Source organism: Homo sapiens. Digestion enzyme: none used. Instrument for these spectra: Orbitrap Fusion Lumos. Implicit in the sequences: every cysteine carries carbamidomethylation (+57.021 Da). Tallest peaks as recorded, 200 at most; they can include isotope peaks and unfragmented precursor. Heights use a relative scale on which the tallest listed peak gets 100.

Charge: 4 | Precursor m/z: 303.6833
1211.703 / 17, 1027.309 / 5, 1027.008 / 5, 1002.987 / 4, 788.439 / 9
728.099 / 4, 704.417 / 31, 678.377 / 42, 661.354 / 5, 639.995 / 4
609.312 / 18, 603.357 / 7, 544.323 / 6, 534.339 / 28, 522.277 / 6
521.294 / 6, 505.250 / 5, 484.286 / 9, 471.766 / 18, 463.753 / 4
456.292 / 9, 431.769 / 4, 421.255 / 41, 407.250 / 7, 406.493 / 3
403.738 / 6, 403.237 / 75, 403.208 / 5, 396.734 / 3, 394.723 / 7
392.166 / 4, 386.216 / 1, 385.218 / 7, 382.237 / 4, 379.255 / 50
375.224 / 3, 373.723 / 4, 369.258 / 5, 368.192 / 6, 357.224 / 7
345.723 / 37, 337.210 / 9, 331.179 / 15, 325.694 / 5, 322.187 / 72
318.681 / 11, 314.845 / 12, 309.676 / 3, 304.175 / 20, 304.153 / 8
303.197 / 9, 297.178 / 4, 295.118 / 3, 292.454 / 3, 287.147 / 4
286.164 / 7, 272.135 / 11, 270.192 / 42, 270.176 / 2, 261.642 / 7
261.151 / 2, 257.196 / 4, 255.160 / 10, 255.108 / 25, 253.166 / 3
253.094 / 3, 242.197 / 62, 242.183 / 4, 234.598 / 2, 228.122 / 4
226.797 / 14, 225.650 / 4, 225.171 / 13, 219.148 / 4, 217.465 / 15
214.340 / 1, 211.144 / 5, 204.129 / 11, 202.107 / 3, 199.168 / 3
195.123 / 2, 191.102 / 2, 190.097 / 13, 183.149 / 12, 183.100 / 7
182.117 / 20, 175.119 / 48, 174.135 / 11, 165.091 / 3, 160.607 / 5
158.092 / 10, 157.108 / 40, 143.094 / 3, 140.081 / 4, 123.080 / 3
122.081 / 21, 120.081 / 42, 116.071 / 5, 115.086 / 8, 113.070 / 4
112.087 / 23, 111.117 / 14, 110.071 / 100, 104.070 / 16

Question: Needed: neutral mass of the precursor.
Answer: In daltons, 1210.704, from (m/z − 1.00728) × 4.

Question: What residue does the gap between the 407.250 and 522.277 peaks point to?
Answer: The distance between the peaks is 115.027, which fits the residue mass of aspartate (D), 115.027.

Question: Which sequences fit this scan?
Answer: RLHDRIVFR (99%)

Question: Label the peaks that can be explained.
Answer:
y1 175.119
y2 322.187
y3 421.255
y4 534.339
y5^2 345.723
y6^2 403.237
y7^2 471.766
y7^3 314.845
b2 270.192
b3 407.250
b3^2 204.129
b4 522.277
b4^2 261.642
b5 678.377
b5^3 226.797
y1-H2O 157.108
y1-NH3 158.092
y2-H2O 304.175
y5-NH3^2 337.210
y6-NH3 788.439
y6-NH3^2 394.723
b2-NH3 253.166
b3-H2O^2 195.123
b4-NH3 505.250
b5-NH3 661.354
b5-NH3^2 331.179
a2 242.197
a3 379.255
prec 1211.703
internal HD 253.094
internal DR 272.135
internal RIV 369.258
internal DRI 385.218
internal DRIV 484.286
Imm-H 110.071
Imm-R-NH3 112.087
Imm-F 120.081
y6^2 isotope 403.738

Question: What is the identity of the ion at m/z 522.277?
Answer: What appears at m/z 522.277 is b4, namely the first 4 residues (RLHD), charge 1+.

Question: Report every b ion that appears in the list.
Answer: b2, b3, b4 and b5.